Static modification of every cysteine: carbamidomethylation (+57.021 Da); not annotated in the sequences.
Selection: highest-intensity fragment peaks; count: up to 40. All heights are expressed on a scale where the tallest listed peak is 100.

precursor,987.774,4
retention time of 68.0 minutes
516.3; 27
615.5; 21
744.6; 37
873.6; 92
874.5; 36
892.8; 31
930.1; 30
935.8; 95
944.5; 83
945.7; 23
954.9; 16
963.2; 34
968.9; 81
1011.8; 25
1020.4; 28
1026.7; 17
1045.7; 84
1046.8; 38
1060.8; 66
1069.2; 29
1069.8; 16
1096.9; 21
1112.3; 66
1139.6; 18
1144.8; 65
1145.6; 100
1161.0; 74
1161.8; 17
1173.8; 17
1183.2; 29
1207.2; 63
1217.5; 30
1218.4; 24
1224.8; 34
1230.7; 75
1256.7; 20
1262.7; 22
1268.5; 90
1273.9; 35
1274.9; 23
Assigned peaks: b27(3+) at 935.8, y8 at 873.6, b37(3+) at 1268.5, y10 at 1045.7, y9 at 944.5, b28(3+) at 968.9, b36(3+) at 1230.7, b23(2+) at 1161.0, b21(2+) at 1060.8, b32(3+) at 1112.3, y11 at 1144.8, y10 iso1 at 1046.8, y7 at 744.6, y8 iso1 at 874.5, y12 at 1273.9, b26(3+) at 892.8, b24(2+) at 1217.5, b31(3+) at 1069.2, b34(3+) at 1183.2, y5 at 516.3, y12 iso1 at 1274.9, y9 iso1 at 945.7, b13-18 at 1262.7, y6 at 615.5, y12-17 at 1256.7, b19(2+) at 954.9, y20-18(2+) at 1069.8
Rank 1: GKLN(+0.98)GGAMRVPTPNVSLVDLVAELNQEVTAEEVNAALK
Match probability: 0.50
Other possibilities: GKLNGGAMRVPTPN(+0.98)VSLVDLVAELNQEVTAEEVNAALK, probability 0.10

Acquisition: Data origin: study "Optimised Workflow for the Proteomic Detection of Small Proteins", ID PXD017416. Organism of origin: Bacillus subtilis subsp. subtilis str. 168. Conditions of this sample: strain: 168 trp+; material: cells (intracellular proteins); extract: Lys-C digest; method: LTQ Orbitrap Elite, CID. Fragment ions were generated by CID. MS2 resolution: low (0.5 m/z tolerance).